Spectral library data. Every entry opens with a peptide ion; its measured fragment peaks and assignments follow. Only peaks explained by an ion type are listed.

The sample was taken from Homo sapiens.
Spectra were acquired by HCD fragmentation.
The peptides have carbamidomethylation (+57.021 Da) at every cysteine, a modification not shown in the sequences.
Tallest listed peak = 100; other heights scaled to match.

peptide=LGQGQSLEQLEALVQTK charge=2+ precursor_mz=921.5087
129.103 17 y1-H2O
147.114 18 y1
185.130 26 int(AL)
186.089 15 int(GQ)
201.088 14 int(EA)
248.161 30 y2
299.173 25 b3
314.176 18 int(LEA)
358.210 21 y3-H2O
359.197 26 y3-NH3
376.222 69 y3
475.291 77 y4
588.377 28 y5
659.414 72 y6
788.458 49 y7
901.539 70 y8
912.492 25 precursor-H2O 2+
912.981 21 precursor-NH3 2+
1029.587 22 y9
1158.648 93 y10
1271.727 51 y11
1358.762 100 y12
1543.838 52 y14
Assignment confidence: 0.99